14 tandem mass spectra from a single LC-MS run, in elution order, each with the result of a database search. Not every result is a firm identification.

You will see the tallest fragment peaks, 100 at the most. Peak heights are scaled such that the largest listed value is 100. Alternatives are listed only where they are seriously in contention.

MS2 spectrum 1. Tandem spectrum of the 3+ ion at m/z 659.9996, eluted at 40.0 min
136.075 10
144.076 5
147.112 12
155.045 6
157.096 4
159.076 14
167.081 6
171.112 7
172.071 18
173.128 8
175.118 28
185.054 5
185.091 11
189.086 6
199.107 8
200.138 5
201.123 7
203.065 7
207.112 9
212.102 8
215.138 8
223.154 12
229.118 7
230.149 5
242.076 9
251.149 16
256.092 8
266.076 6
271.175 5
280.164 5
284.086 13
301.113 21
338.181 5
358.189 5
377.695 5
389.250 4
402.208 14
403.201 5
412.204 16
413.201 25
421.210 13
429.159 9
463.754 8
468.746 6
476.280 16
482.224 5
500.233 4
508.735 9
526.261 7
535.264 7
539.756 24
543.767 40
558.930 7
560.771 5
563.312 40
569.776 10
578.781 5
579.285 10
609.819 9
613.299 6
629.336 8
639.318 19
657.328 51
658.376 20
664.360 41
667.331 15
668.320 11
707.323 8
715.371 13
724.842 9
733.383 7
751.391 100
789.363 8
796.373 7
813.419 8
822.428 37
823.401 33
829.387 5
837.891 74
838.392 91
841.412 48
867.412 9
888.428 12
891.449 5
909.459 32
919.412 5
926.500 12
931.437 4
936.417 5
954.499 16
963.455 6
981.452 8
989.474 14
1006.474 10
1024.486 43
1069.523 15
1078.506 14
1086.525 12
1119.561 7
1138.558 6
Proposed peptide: TGSRPGTPSIDSASTSSTLR
Match confidence: 0.99
Theoretical neutral mass: 1976.9763 Da; Backbone bonds with an ion: 14 of 19; Observed mass: 1976.977 Da
Fragment annotation:
ion	m/z
int(PS-CO)	157.096
b2	159.076
int(PS-H2O)	167.081
int(TP-CO)	171.112
int(SI-CO)	173.128
y1	175.118
int(DS-H2O)	185.054
int(PS)	185.091
int(ST)	189.086
int(TP)	199.107
int(SI)	201.123
int(DS)	203.065
int(TL)	215.138
int(ID)	229.118
y2-NH3	271.175
b8^2+	377.695
y3	389.250
b4	402.208
y8-NH3^2+	403.201
b9-H2O^2+	412.204
int(PSID)	413.201
b9^2+	421.210
b10-H2O^2+	468.746
y4	476.280
int(PSIDS)	500.233
b11-H2O^2+	526.261
b11^2+	535.264
y11-NH3^2+	560.771
y5	563.312
b12-H2O^2+	569.776
b12^2+	578.781
a7	629.336
b7-H2O	639.318
b7	657.328
y6	664.360
y7-H2O	733.383
y7	751.391
a9	813.419
y8	822.428
b9-H2O	823.401
b9	841.412
y9-H2O	891.449
y9	909.459
a10	926.500
b10	954.499
y10-H2O	1006.474
y10	1024.486
b11	1069.523
y11-H2O	1119.561
Looks chimeric with: YAPTDDPSVVEK, 2+, precursor 660.82. Ions: y1 147.112, y6 658.376, y8 888.428, y9 989.474, y10 1086.525

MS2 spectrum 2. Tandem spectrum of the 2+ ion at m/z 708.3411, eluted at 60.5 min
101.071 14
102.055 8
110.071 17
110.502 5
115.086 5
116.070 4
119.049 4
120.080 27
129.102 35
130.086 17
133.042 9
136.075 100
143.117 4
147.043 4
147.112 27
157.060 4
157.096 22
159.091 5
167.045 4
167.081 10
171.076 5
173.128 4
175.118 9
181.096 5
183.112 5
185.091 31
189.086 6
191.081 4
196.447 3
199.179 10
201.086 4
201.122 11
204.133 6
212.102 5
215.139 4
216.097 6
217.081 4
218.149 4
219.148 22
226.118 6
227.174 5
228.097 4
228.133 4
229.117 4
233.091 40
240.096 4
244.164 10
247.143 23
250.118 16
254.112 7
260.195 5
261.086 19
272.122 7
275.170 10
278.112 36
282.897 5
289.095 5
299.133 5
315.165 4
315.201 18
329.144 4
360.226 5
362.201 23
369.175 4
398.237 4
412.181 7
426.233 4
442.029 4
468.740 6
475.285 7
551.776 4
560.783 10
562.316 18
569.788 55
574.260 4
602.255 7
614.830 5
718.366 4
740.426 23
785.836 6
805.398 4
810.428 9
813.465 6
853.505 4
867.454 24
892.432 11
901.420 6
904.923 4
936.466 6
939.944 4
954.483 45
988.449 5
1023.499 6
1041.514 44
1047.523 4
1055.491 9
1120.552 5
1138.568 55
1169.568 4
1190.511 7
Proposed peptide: YNPSSGTFSISGAK
Match confidence: 0.99
Theoretical neutral mass: 1414.6729 Da; Backbone bonds with an ion: 11 of 13; Observed mass: 1414.668 Da
Fragment annotation:
ion	m/z
immonium F	120.080
y1-H2O	129.102
y1-NH3	130.086
immonium Y	136.075
y1	147.112
int(PS-CO)	157.096
int(PS-H2O)	167.081
int(PS)	185.091
y2-NH3	201.122
int(NP)	212.102
int(SGA)	216.097
y2	218.149
a2	250.118
int(PSS-H2O)	254.112
b2-NH3	261.086
int(PSS)	272.122
y3	275.170
b2	278.112
int(NPS)	299.133
int(PSSG)	329.144
y4	362.201
y10-H2O^2+	468.740
y5	475.285
y12-H2O^2+	560.783
y6	562.316
y12^2+	569.788
y8	810.428
y9	867.454
y10-H2O	936.466
y10	954.483
y11-H2O	1023.499
y11	1041.514
y12-H2O	1120.552
y12	1138.568

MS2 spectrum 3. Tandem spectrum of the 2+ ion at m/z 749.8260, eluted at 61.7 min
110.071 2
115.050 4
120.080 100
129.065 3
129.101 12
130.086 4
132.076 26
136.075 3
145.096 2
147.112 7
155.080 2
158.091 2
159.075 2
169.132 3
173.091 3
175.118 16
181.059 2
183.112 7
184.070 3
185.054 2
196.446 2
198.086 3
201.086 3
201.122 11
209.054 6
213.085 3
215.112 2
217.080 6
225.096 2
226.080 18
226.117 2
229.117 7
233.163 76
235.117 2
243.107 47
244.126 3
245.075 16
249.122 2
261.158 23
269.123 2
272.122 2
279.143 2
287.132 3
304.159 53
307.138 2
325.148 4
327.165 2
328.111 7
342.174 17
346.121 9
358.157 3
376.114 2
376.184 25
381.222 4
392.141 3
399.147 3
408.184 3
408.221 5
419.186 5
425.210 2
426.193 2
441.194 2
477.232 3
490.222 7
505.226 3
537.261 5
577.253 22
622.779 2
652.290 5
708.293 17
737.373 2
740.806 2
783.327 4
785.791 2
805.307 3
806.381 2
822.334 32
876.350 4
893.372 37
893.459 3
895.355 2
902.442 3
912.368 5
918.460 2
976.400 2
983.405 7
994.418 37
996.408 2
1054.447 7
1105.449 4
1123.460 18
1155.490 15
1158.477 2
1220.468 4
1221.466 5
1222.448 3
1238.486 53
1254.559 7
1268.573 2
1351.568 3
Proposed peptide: FLDETANMSADER
Match confidence: 0.99
Theoretical neutral mass: 1497.6406 Da; Backbone bonds with an ion: 12 of 12; Observed mass: 1497.637 Da
Fragment annotation:
ion	m/z
immonium F	120.080
int(TA-CO)	145.096
int(TA-H2O)	155.080
y1-NH3	158.091
int(SA)	159.075
int(TA)	173.091
y1	175.118
int(LD-CO)	201.122
int(DE-CO)	217.080
int(LD)	229.117
a2	233.163
int(DE)	245.075
b2	261.158
y2-NH3	287.132
y2	304.159
int(DET-H2O)	328.111
int(DET)	346.121
int(LDE)	358.157
b3	376.184
y3	419.186
a4	477.232
y4	490.222
b4	505.226
y5	577.253
y6	708.293
y7-NH3	805.307
y7	822.334
y8-NH3	876.350
y8	893.372
y9-H2O	976.400
y9	994.418
y10-H2O	1105.449
y10	1123.460
y11-H2O	1220.468
y11-NH3	1221.466
y11	1238.486
y12	1351.568

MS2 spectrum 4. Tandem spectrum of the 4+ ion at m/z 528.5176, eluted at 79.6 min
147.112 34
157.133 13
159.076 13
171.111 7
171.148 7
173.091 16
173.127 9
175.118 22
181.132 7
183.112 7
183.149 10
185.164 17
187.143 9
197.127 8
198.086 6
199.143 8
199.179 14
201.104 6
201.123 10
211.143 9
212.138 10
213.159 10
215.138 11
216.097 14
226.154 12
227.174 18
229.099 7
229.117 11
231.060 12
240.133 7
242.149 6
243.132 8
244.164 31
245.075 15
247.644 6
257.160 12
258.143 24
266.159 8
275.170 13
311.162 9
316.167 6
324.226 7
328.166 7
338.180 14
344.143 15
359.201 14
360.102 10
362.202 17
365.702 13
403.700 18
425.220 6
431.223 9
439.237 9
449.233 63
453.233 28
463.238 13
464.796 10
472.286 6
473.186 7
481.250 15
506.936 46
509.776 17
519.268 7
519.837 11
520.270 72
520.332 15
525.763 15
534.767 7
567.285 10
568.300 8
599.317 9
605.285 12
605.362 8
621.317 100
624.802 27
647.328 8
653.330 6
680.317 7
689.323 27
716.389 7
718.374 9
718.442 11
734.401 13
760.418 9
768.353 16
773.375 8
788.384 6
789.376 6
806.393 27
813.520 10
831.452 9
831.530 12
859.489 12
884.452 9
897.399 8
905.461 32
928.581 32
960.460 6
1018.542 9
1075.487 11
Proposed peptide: KHNTPPMVLDDELTASSQK
Match confidence: 0.99
Theoretical neutral mass: 2110.0365 Da; Backbone bonds with an ion: 15 of 18; Observed mass: 2110.041 Da
Fragment annotation:
ion	m/z
y1	147.112
int(AS)	159.076
y3-NH3^2+	173.091
int(VL-CO)	185.164
int(LT-CO)	187.143
int(LT-H2O)	197.127
int(NT-H2O)	198.086
int(PM-CO)	201.104
int(LD-CO)	201.123
int(VL)	213.159
int(LT)	215.138
int(NT)	216.097
int(PM)	229.099
int(LD)	229.117
int(DD)	231.060
int(EL)	243.132
int(DE)	245.075
y2-H2O	257.160
y2-NH3	258.143
b2	266.159
y2	275.170
y6^2+	311.162
int(PMV)	328.166
b6^2+	338.180
int(LDD)	344.143
int(DDE)	360.102
y3	362.202
b7^2+	403.700
int(PPMV)	425.220
y4-H2O	431.223
y4	449.233
b8^2+	453.233
b4-H2O	463.238
int(LDDE)	473.186
b4	481.250
b9^2+	509.776
y5	520.270
b10^2+	567.285
y6	621.317
b11^2+	624.802
y12^2+	653.330
b12-H2O^2+	680.317
b12^2+	689.323
y7-H2O	716.389
y7	734.401
b7-H2O	788.384
b7	806.393
b8	905.461
y9-H2O	960.460
b9	1018.542
y10-H2O	1075.487

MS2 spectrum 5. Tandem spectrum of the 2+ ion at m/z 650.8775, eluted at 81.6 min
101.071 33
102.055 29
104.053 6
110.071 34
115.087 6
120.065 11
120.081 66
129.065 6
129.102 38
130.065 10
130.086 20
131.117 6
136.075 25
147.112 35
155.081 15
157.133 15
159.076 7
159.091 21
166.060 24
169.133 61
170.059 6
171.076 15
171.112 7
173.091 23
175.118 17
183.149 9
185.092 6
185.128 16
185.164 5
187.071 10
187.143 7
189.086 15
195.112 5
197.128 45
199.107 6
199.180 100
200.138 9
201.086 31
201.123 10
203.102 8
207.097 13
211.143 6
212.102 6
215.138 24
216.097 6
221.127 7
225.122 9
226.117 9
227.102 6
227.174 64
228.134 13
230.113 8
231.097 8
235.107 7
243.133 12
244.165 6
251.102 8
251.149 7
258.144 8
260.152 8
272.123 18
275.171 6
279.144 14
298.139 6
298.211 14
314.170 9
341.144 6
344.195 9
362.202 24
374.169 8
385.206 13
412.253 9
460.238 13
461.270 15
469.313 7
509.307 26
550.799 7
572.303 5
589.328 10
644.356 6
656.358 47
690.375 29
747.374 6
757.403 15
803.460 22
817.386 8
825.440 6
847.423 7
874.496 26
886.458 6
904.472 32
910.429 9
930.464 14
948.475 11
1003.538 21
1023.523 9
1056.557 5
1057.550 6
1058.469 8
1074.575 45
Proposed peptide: LLAEALTQVSQK
Match confidence: 0.99
Theoretical neutral mass: 1299.7398 Da; Backbone bonds with an ion: 10 of 11; Observed mass: 1299.740 Da
Fragment annotation:
ion	m/z
immonium Q	101.071
immonium E	102.055
y1-H2O	129.102
y1-NH3	130.086
y1	147.112
a2	199.180
b2	227.174
y2-NH3	258.144
int(AEA)	272.123
y2	275.171
b3	298.211
int(LAE)	314.170
y3-H2O	344.195
y3	362.202
int(LAEA)	385.206
y4	461.270
y5-NH3	572.303
y5	589.328
y6	690.375
y7	803.460
y8	874.496
y9	1003.538
y10-H2O	1056.557
y10-NH3	1057.550
y10	1074.575

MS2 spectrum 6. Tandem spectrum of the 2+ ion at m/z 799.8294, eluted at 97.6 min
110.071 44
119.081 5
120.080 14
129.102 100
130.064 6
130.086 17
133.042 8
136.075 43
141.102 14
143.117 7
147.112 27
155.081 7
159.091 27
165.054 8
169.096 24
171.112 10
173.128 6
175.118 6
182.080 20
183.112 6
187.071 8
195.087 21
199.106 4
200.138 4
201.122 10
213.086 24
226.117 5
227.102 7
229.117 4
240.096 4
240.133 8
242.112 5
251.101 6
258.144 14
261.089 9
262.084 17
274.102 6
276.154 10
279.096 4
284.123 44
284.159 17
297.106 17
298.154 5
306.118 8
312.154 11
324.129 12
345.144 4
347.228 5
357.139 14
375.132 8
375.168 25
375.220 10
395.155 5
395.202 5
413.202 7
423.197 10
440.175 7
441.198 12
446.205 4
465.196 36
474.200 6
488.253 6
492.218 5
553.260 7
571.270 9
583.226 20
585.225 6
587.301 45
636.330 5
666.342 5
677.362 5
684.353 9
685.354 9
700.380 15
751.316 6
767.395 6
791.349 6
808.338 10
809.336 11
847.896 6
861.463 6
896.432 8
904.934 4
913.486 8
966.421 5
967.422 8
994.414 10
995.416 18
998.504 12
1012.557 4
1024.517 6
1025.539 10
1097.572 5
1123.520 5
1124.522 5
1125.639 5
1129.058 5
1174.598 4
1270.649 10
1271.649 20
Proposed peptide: TC(+57.02)LLSEEGDEPADY
Match confidence: 0.90
Theoretical neutral mass: 1597.6454 Da; Backbone bonds with an ion: 6 of 13; Observed mass: 1597.644 Da
Fragment annotation:
ion	m/z
immonium C(cam)	133.042
immonium Y	136.075
y1	182.080
b2	262.084
y2-H2O	279.096
y2	297.106
b3	375.168
y4	465.196
b4	488.253

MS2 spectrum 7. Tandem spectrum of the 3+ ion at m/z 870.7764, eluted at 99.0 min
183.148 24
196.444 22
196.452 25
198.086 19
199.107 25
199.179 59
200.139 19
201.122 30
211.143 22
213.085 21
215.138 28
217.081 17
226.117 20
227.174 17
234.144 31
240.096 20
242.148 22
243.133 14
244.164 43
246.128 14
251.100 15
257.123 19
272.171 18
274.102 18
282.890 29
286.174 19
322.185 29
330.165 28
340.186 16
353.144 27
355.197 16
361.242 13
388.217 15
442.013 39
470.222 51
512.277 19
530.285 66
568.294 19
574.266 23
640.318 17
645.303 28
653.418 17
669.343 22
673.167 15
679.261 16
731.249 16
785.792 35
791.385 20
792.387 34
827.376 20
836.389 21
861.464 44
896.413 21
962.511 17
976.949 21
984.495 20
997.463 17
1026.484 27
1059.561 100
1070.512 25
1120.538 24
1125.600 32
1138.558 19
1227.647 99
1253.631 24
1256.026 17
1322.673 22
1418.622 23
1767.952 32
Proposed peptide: EGSPVPLELDTSSAPAPTSTTVTQPK
Match confidence: 0.90
Theoretical neutral mass: 2609.3072 Da; Backbone bonds with an ion: 8 of 25; Observed mass: 2609.307 Da
Fragment annotation:
ion	m/z
y2	244.164
b3	274.102
int(LDT)	330.165
int(PLE)	340.186
b4-H2O	353.144
y3-NH3	355.197
b5	470.222
y10^2+	530.285
int(PLELD)	568.294
int(PLELDT)	669.343
b8-H2O	791.385
y8	861.464
y9	962.511
y10	1059.561
b11-H2O	1120.538
b11	1138.558
y12	1227.647

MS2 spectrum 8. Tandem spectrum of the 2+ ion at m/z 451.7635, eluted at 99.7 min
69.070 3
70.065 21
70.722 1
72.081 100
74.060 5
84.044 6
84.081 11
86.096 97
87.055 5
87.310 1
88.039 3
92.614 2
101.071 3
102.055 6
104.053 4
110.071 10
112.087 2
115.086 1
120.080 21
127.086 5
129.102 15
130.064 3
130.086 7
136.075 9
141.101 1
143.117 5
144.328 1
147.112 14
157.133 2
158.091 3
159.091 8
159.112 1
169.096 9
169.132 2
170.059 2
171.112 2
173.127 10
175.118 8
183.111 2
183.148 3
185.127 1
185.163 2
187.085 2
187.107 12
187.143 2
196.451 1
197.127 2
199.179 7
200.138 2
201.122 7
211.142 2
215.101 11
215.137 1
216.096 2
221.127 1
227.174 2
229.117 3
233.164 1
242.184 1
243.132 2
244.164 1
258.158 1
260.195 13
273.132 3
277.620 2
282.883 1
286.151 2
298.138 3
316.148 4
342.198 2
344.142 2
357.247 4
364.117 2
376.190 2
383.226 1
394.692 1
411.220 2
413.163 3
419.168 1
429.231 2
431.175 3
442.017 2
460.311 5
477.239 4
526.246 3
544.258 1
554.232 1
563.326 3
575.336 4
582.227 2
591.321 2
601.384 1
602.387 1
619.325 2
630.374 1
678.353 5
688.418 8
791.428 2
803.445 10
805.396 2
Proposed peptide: VDLDSILK
Match confidence: 0.99
Theoretical neutral mass: 901.5120 Da; Backbone bonds with an ion: 6 of 7; Observed mass: 901.512 Da
Fragment annotation:
ion	m/z
immonium V	72.081
immonium K-NH3	84.081
immonium L/I	86.096
immonium D	88.039
y1-H2O	129.102
y1-NH3	130.086
y1	147.112
int(SI-CO)	173.127
int(SI-H2O)	183.111
a2	187.107
int(IL-CO)	199.179
int(SI)	201.122
b2	215.101
int(IL)	227.174
int(DL)	229.117
y2-H2O	242.184
y2	260.195
int(LDS-H2O)	298.138
int(LDS)	316.148
int(DLD)	344.142
int(LDSI)	429.231
int(DLDS)	431.175
y4	460.311
y5	575.336
y6	688.418
y7	803.445

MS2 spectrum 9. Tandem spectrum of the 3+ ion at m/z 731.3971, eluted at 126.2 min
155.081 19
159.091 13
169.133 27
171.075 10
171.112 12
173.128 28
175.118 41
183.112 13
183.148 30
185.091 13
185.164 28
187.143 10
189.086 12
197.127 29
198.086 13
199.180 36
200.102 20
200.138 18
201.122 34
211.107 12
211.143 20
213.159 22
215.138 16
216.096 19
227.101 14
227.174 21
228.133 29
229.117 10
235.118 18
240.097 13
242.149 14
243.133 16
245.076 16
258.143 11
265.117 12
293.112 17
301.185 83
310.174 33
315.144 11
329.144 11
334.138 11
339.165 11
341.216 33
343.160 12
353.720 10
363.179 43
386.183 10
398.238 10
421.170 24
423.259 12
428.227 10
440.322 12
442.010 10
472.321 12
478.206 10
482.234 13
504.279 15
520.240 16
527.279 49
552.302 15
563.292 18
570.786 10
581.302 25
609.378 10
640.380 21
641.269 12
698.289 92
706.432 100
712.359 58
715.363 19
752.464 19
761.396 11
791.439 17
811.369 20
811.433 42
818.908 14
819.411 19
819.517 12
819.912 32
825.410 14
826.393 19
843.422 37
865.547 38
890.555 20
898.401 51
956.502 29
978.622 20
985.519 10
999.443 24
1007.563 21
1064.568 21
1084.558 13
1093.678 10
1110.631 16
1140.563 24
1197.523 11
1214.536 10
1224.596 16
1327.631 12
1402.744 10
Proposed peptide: KVIVGPTGILNTTSLGYDGMR
Match confidence: 0.99
Theoretical neutral mass: 2191.1671 Da; Backbone bonds with an ion: 12 of 20; Observed mass: 2191.169 Da
Fragment annotation:
ion	m/z
y1	175.118
b2-NH3	211.143
int(SLG)	258.143
int(ILN)	341.216
y3	363.179
int(GILN)	398.238
b4	440.322
y4	478.206
y5	641.269
y6	698.289
b8	752.464
y7	811.369
b9	865.547
y8	898.401
b10	978.622
y9	999.443
y11-NH3	1197.523
y11	1214.536
y12	1327.631
Looks chimeric with: TSYSVLSDEEQIQYEIYK, 3+, precursor 732.35. Ions: b2 189.086, y2 310.174, y3 423.259, y4 552.302, y5 715.363, y6 843.422, y7 956.502, y8 1084.558

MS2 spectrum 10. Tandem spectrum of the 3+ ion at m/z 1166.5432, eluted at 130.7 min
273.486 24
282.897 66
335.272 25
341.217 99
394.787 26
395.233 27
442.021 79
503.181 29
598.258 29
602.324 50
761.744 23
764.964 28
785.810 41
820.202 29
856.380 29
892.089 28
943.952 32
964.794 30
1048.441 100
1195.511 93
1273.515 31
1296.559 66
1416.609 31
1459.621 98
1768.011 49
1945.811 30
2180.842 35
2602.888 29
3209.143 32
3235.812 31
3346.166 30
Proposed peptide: IVQVVAGGMHTVC(+57.02)LSDTGNVYTFGC(+57.02)NDEGALGR
Match confidence: 0.60
Observed mass: 3496.608 Da
Fragment annotation:
ion	m/z
b3	341.217
y11^2+	598.258
y6	602.324
y16-H2O^2+	856.380
y10	1048.441
y11	1195.511
y12	1296.559
y13	1459.621
y18	1945.811

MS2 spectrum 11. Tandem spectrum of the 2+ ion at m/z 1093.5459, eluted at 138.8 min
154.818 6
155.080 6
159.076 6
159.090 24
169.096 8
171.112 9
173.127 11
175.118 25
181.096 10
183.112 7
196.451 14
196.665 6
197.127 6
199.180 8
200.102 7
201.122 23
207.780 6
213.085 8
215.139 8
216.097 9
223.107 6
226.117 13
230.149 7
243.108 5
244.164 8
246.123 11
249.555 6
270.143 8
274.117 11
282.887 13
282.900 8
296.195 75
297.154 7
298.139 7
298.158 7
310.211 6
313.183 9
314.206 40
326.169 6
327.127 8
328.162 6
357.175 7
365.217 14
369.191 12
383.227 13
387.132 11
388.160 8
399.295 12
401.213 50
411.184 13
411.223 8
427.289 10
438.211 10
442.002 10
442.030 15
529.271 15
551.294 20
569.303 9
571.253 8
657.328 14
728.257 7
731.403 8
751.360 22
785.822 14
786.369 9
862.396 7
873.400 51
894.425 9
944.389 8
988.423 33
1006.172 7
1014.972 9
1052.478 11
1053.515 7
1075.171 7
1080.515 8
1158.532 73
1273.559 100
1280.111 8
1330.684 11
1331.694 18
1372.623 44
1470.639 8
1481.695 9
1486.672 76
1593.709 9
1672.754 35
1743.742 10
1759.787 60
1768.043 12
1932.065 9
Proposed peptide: LSLISWNVDGLDSEQQPER
Match confidence: 0.90
Theoretical neutral mass: 2185.0651 Da; Backbone bonds with an ion: 15 of 18; Observed mass: 2185.077 Da
Fragment annotation:
ion	m/z
immonium W	159.090
int(GL)	171.112
a2	173.127
y1	175.118
b2-H2O	183.112
b2	201.122
int(QP)	226.117
int(SW-CO)	246.123
int(SW)	274.117
b3-H2O	296.195
b3	314.206
int(SWN)	388.160
a4	399.295
y3	401.213
b4	427.289
y4	529.271
y10-NH3^2+	571.253
y5	657.328
y6	786.369
y7	873.400
y8	988.423
y10	1158.532
y11	1273.559
y12	1372.623
y13	1486.672
y14	1672.754
y15	1759.787

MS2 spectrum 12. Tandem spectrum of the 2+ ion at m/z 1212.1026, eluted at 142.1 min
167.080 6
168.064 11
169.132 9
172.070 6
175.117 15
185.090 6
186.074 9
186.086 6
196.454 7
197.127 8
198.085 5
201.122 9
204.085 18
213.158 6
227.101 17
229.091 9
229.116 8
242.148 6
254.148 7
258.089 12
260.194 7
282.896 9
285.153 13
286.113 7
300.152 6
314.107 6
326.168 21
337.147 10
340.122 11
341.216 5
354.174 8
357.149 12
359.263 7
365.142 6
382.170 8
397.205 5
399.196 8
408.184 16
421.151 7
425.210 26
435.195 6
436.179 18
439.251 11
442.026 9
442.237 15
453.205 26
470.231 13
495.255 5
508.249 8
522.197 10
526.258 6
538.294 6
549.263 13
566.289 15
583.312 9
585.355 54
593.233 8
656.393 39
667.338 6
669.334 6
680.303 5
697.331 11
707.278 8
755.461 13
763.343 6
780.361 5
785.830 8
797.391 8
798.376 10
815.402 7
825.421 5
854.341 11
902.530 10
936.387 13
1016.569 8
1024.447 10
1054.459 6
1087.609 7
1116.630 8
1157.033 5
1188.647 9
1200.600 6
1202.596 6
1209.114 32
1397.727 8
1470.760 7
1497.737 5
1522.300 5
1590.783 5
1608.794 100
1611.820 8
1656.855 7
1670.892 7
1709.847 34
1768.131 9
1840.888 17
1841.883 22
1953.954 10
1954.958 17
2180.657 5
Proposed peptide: ANNGLLMTPC(+57.02)YTANFVAPEVLK
Match confidence: 0.98
Theoretical neutral mass: 2422.2025 Da; Backbone bonds with an ion: 15 of 21; Observed mass: 2422.191 Da
Fragment annotation:
ion	m/z
b2	186.086
y2	260.194
int(NGL)	285.153
int(NNG)	286.113
int(PEV)	326.168
b4-NH3	340.122
b4	357.149
y3	359.263
int(VAPE)	397.205
int(NNGL)	399.196
int(PC(+57.02)Y)	421.151
int(PEVL)	439.251
a5	442.237
b5-NH3	453.205
b5	470.231
int(TPC(+57.02)Y)	522.197
b6-NH3	566.289
b6	583.312
y5	585.355
int(PC(+57.02)YTA)	593.233
y6	656.393
b7-NH3	697.331
int(PC(+57.02)YTAN)	707.278
y7	755.461
b8-H2O	797.391
b8-NH3	798.376
b8	815.402
y8	902.530
y9	1016.569
y10	1087.609
y11	1188.647
y14-H2O	1590.783
y14	1608.794
y15	1709.847
y16	1840.888
y16 isotope	1841.883
y17	1953.954
y17 isotope	1954.958

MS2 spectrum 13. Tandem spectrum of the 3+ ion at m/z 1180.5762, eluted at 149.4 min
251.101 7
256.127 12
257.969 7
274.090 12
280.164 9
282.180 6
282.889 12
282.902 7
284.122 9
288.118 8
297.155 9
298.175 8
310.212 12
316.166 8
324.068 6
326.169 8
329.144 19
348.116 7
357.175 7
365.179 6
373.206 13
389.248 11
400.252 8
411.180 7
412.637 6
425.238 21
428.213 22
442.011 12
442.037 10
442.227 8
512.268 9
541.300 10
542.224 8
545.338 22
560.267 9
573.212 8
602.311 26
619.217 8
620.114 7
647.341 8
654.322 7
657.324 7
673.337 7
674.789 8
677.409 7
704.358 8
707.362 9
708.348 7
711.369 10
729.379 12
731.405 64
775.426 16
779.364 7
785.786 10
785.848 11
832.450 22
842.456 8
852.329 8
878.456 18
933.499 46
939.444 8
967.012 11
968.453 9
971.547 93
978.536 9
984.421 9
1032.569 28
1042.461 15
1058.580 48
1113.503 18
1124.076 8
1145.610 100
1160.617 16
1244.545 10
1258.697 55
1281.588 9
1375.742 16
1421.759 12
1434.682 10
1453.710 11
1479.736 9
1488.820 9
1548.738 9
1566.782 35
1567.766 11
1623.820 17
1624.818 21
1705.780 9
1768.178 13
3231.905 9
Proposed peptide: NVDVLNEEEAMFESPLVDSYLSSPVTEGVITR
Match confidence: 0.99
Theoretical neutral mass: 3538.7025 Da; Backbone bonds with an ion: 16 of 31; Observed mass: 3538.707 Da
Fragment annotation:
ion	m/z
int(SPL-H2O)	280.164
int(TEG)	288.118
int(SPL)	298.175
int(PLV)	310.212
b3	329.144
int(LNE)	357.175
y3	389.248
int(PLVD)	425.238
b4	428.213
int(DVLN)	442.227
int(PLVDS)	512.268
b5	541.300
y5	545.338
y7	775.426
y18^2+	967.012
y9	971.547
b9	1042.461
y10	1058.580
b10	1113.503
y11	1145.610
b11	1244.545
y12	1258.697
y13	1421.759
y26-NH3^2+	1434.682
y15	1623.820
y15 isotope	1624.818

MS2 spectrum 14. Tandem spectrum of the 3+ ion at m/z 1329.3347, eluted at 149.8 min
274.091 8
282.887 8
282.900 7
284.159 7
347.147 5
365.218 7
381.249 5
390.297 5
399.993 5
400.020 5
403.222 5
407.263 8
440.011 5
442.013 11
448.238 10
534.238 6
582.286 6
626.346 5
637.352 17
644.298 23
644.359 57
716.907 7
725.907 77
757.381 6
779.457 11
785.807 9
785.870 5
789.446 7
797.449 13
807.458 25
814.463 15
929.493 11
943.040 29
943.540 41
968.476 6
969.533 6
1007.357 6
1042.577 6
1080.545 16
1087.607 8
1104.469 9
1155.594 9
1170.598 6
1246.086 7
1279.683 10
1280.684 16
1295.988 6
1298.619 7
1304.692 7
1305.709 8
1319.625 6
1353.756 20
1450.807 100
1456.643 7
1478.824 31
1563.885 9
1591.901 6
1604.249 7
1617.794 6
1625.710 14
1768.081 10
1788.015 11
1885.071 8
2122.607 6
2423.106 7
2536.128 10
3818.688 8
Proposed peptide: GMMLEDLENALAEHAPAGGDLASELPPLTIDGIPVSVDK
Match confidence: 0.90
Theoretical neutral mass: 3984.9700 Da; Backbone bonds with an ion: 10 of 38; Observed mass: 3984.982 Da
Fragment annotation:
ion	m/z
int(PVS)	284.159
y4	448.238
y6-H2O	626.346
int(PPLTID)	637.352
y6	644.359
y14-H2O^2+	716.907
y14^2+	725.907
y8-NH3	797.449
y8	814.463
y9	929.493
y10	1042.577
b10	1104.469
y13	1353.756
y14	1450.807
y15	1563.885
b15	1625.710
b24	2423.106
b25	2536.128

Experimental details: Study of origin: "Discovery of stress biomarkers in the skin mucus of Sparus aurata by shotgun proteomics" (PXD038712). Sample organism: Sparus aurata. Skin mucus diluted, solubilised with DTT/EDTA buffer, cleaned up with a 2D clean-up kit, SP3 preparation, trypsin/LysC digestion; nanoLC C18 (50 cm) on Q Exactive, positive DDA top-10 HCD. Experimental condition: material: skin mucus; treatment: repeated net-handling. Digestion was done with trypsin. The instrument used was Q Exactive.